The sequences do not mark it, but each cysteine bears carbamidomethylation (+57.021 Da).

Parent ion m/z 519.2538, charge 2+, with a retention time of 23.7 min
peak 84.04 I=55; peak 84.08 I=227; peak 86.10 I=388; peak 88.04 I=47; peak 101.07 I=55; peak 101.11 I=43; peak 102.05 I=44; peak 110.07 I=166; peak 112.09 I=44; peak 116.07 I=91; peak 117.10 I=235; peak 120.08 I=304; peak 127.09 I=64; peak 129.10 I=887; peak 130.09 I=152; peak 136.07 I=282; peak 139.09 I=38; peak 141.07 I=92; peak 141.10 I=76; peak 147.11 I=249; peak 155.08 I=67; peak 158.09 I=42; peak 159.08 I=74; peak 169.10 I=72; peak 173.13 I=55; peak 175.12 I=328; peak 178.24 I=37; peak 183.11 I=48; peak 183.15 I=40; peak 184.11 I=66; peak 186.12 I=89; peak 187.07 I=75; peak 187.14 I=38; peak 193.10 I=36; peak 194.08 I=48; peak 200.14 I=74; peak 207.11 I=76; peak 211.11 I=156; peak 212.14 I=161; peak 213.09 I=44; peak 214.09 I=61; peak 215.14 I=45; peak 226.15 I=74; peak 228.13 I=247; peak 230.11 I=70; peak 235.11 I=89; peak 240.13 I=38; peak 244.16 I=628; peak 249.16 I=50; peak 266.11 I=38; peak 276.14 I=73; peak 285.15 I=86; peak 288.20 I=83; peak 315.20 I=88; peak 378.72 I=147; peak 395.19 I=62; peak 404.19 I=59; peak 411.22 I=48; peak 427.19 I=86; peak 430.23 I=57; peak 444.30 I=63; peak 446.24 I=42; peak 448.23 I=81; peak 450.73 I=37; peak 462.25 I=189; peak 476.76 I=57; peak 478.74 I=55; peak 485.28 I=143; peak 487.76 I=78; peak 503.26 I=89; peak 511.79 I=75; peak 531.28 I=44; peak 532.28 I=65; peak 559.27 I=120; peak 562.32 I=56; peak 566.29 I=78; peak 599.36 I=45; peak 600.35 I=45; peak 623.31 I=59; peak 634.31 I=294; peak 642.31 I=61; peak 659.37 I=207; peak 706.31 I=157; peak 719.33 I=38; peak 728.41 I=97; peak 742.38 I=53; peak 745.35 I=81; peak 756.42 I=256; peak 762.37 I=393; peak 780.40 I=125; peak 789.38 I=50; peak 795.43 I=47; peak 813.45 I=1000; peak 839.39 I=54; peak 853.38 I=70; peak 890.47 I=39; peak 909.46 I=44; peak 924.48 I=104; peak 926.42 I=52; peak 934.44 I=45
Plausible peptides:
  M[+15.9949]KQWCLR (0.99)
Modifications: oxidation on M1; Chemical formula: C44H72N14O11S2; Monoisotopic mass: 1036.4946 Da; Share of listed intensity explained: 20%; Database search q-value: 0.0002; Source protein: Leucine--tRNA ligase (leuS, A0A2M8MBA4); Measured neutral mass: 1036.493 Da; Order taken from the database: none
Assigned peaks: 84.04 (imm. Q-NH3) | 84.08 (imm. K-NH3) | 86.10 (imm. L/I) | 101.07 (imm. Q) | 101.11 (imm. K) | 112.09 (imm. R-NH3) | 158.09 (y1-NH3) | 175.12 (y1) | 212.14 (b2-CH4SO) | 276.14 (b2) | 288.20 (y2) | 404.19 (b3) | 448.23 (y3) | 634.31 (y4) | 745.35 (y5-NH3) | 762.37 (y5) | 890.47 (y6)
Likely co-fragmented peptide: ADFM[+15.9949]EDAPK (2+), giving 147.11 (y1) | 187.07 (b2) | 244.16 (y2) | 315.20 (y3) | 430.23 (y4) | 559.27 (y5) | 706.31 (y6) | 853.38 (y7)

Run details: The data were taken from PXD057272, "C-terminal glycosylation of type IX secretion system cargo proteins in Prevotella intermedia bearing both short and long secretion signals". The sample originates from Prevotella intermedia ATCC 25611 = DSM 20706. Conditions of this sample: strain: ATCC 25611; medium: brain-heart infusion and tryptic soy broth with hemin, vitamin K and cysteine; time: 24 h growth. Proteins were digested with trypsin. Instrument of acquisition: Orbitrap Fusion Lumos.